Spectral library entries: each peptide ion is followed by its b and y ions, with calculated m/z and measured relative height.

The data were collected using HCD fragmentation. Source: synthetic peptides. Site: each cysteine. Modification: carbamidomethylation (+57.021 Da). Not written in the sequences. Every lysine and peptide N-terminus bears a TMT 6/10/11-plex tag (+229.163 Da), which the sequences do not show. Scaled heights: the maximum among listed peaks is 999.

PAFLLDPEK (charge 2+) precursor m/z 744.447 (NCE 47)
327.223	80	b1
359.203	20	y4++
376.276	839	y1
398.260	999	b2
505.318	140	y2
545.328	719	b3
602.371	939	y3
658.413	260	b4
717.398	40	y4
771.497	60	b5
830.482	10	y5
886.524	160	b6
943.566	10	y6

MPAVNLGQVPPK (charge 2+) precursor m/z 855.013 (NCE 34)
361.211	370	b1
376.276	380	y1
458.263	20	b2
473.328	140	y2
529.301	100	b3
570.381	999	y3
628.369	110	b4
669.450	90	y4
674.911	10	y11++
742.412	110	b5
797.508	10	y5
854.530	70	y6
912.517	40	b7
967.614	20	y7
1040.576	150	b8
1081.657	20	y8
1139.644	110	b9
1348.815	20	y11

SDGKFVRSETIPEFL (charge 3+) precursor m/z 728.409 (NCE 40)
132.102	480	y1
279.170	929	y2
317.202	130	b1
408.213	30	y3
423.758	120	b4++
432.229	939	b2
497.292	230	b5++
505.266	220	y4
546.826	310	b6++
624.877	240	b7++
668.393	70	b8++
669.359	20	y11++
732.914	699	b9++
783.438	999	b10++
839.980	400	b11++
846.509	50	b4
876.498	70	y13++
888.506	110	b12++
953.028	350	b13++
993.577	30	b5
1092.645	50	b6
1337.710	30	y11

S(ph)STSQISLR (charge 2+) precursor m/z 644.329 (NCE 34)
175.119	999	y1
288.203	140	y2
375.235	290	y3
397.169	360	b1
488.319	130	y4
585.248	50	b3
616.378	110	y5
703.410	240	y6
800.339	190	b5
804.457	180	y7
891.489	559	y8
913.423	110	b6

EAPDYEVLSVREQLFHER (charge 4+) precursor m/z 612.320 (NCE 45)
175.119	320	y1
304.162	50	y2
359.213	320	b1
430.250	470	b2
441.220	70	y3
527.303	20	b3
557.791	10	y8++
588.289	70	y4
607.325	30	y9++
642.330	999	b4
650.841	150	y10++
701.373	40	y5
707.383	150	y11++
756.918	90	y12++
805.393	160	b5
821.439	30	y13++
829.432	50	y6
934.436	160	b6
958.474	70	y7
960.484	20	y15++
1033.504	20	b7

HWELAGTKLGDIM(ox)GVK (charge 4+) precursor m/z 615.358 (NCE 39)
277.158	140	b2++
340.204	30	y4++
341.679	669	b3++
367.229	529	b1
376.276	999	y1
396.746	30	y5++
398.221	430	b4++
433.740	100	b5++
461.271	50	b8+++
462.250	40	b6++
475.344	170	y2
532.366	749	y3
553.308	190	b2
594.010	60	b12+++
679.401	100	y4
682.351	400	b3
691.403	100	b8++
717.941	20	y9++
747.945	50	b9++
776.456	40	b10++
795.435	90	b4
796.976	40	y11++
833.969	420	b11++
866.472	50	b5
890.512	40	b12++
964.534	30	y7

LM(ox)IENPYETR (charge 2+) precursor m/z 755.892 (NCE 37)
175.119	470	y1
276.167	999	y2
343.254	579	b1
405.209	50	y3
490.290	140	b2
603.374	60	b3
665.325	280	y5
732.416	130	b4
779.368	390	y6
846.459	320	b5
908.411	210	y7
1021.495	290	y8
1106.575	30	b7
1168.530	40	y9
1235.618	50	b8

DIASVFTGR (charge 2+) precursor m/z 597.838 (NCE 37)
175.119	999	y1
345.197	612	b1
458.281	226	b2
480.257	129	y4
529.318	354	b3
579.325	97	y5
616.350	548	b4
666.357	226	y6
715.419	774	b5
737.394	483	y7
850.478	774	y8
862.487	387	b6
963.535	129	b7

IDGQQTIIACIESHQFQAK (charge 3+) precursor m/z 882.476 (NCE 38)
343.254	333	b1
376.276	999	y1
447.313	444	y2
458.281	777	b2
494.282	111	y6++
537.798	148	y7++
575.371	407	y3
643.361	185	b4
722.440	888	y4
771.420	222	b5
830.938	111	y12++
850.498	555	y5
872.468	407	b6
962.493	111	b15++
985.552	370	b7
987.557	259	y6
1074.589	148	y7
1098.636	222	b8
1169.673	185	b9
1571.830	111	b12

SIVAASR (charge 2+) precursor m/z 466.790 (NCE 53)
175.119	759	y1
262.151	120	y2
317.202	999	b1
333.188	70	y3
404.225	100	y4
430.286	989	b2
503.294	60	y5
529.355	589	b3
600.392	160	b4
616.378	20	y6

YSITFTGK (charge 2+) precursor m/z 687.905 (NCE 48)
376.276	260	y1
393.234	799	b1
433.297	360	y2
480.266	999	b2
534.345	240	y3
593.350	230	b3
681.413	110	y4
694.397	210	b4
782.461	110	y5
841.466	40	b5
895.545	20	y6
982.577	30	y7

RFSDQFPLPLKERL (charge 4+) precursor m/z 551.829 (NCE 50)
193.639	80	b1++
267.173	20	b2++
288.203	70	y2
310.690	50	b3++
368.203	999	b4++
386.271	50	b1
387.755	20	y4++
417.246	20	y3
432.232	390	b5++
492.824	150	y6++
505.766	110	b6++
549.366	30	y7++
554.293	60	b7++
597.892	30	y8++
610.835	20	b8++
620.372	40	b3
735.399	210	b4
774.503	20	y4
863.457	80	b5
984.640	70	y6
1010.526	20	b6

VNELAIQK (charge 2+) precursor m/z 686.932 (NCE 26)
329.239	999	b1
376.276	666	y1
504.334	999	y2
572.324	666	b3
617.418	666	y3
685.408	999	b4
688.456	999	y4
756.445	666	b5
801.540	666	y5
869.529	666	b6
997.588	666	b7
1044.625	999	y7

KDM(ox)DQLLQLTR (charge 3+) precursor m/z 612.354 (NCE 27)
175.119	333	y1
351.731	999	b2++
482.762	500	b4++
603.334	166	b6++
723.905	166	b8++
871.536	333	y7